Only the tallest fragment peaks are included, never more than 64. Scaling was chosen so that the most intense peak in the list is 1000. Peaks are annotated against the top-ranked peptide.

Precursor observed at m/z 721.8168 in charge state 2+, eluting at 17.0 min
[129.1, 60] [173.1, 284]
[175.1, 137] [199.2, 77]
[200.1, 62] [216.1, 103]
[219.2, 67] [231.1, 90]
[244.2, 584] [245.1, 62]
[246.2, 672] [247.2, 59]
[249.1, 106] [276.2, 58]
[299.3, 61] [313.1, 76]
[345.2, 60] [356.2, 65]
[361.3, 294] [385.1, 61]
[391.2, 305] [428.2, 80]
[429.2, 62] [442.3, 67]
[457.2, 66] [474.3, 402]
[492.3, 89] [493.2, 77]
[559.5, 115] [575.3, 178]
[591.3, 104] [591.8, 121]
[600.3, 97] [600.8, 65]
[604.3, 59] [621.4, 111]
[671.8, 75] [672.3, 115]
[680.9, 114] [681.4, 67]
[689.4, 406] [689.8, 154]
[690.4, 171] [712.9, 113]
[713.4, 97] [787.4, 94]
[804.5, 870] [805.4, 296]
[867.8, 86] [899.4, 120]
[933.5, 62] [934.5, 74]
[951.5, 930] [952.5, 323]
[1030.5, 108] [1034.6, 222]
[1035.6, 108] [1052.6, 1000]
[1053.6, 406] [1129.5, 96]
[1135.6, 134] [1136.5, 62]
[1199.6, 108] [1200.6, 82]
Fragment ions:
| m/z | ion |
|---|---|
| 175.1 | y1 +R |
| 246.2 | y2 +A |
| 361.3 | y3 +D |
| 474.3 | y4 +I |
| 575.3 | y5 +T |
| 689.4 | y6 +N |
| 345.2 | y6++ |
| 804.5 | y7 +D |
| 951.5 | y8 +F |
| 1052.6 | y9 +T |
| 1199.6 | y10 +M[+15.9949] |
| 600.3 | y10++ |
| 173.1 | b2 +DG |
| 244.2 | b3 +A |
| 391.2 | b4 +M[+15.9949] |
| 492.3 | b5 +T |
| 457.2 | y4-NH3 |
| 672.3 | y6-NH3 |
| 787.4 | y7-NH3 |
| 933.5 | y8-H2O |
| 934.5 | y8-NH3 |
| 1034.6 | y9-H2O |
| 591.3 | y10-H2O++ |
| 621.4 | b6-H2O |
| 216.1 | a3 |
| 712.9 | prec-H2O++ |
| 805.4 | y7 isotope |
| 952.5 | y8 isotope |
| 1035.6 | y9-H2O isotope |
| 1053.6 | y9 isotope |
| 1200.6 | y10 isotope |
ID: DGAM[+15.9949]TFDNTIDAR - very strong, 99%
Mass error: +3.2 ppm
Share of listed intensity explained: 75%
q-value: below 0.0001
Protein's organism: Nitrosopumilus maritimus
Precursor neutral mass: 1441.619 Da
Residues whose order the peaks leave open: D1-G2

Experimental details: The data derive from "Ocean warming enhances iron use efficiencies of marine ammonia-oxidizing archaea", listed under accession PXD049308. Species sampled: Nitrosopumilus maritimus SCM1. Proteins were proteolysed with trypsin. The instrument in this experiment was Orbitrap Fusion. Low-resolution MS/MS; allow 0.5 m/z on fragment masses.